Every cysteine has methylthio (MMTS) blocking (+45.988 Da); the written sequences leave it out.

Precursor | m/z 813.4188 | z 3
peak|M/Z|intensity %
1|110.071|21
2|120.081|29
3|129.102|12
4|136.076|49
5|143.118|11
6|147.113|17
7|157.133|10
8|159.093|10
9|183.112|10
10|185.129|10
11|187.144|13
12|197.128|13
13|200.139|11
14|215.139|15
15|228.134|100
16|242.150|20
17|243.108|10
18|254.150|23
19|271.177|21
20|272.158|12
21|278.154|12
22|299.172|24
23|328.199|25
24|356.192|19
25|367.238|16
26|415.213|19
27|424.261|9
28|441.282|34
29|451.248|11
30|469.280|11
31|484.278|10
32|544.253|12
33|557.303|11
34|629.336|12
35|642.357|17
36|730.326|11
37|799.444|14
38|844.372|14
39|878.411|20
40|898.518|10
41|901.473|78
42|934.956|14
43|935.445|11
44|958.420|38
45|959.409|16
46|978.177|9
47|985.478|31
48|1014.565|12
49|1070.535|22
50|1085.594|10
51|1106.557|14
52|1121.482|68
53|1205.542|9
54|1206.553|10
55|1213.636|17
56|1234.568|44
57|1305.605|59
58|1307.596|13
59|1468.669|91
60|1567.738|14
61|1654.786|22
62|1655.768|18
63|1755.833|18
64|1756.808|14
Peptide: GGLAGLTLTSVYALYNNWEHMK
Certainty: strong, 90%
Alternatives: n/a
Explained intensity: 68%; Bonds covered: 19 of 21
Interpreted peaks: y1 at 147.113; y2 at 278.154; y3 at 415.213; y4 at 544.253; y5 at 730.326; y6 at 844.372; y7 at 958.420; y8 at 1121.482; y9 at 1234.568; y10 at 1305.605; y11 at 1468.669; y12 at 1567.738; y13 at 1654.786; y14 at 1755.833; y14^2 at 878.411; y15^2 at 934.956; y16^2 at 985.478; y18^2 at 1070.535; b3 at 228.134; b4 at 299.172; b5 at 356.192; b6 at 469.280; y1-H2O at 129.102; a3 at 200.139; a4 at 271.177; a5 at 328.199; a6 at 441.282; int. LA-CO at 157.133; int. LA at 185.129; int. LT-CO at 187.144; int. LT-H2O at 197.128; int. LT at 215.139; int. GLA at 242.150; imm. H at 110.071; imm. Y at 136.076; imm. W at 159.093

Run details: Sample origin: Rattus norvegicus. Sample details: strain: BXH6 recombinant inbred; material: liver; genotype: wild type. Digestion enzyme: trypsin. MS instrument: Orbitrap Exploris 480 | fragmentation: HCD.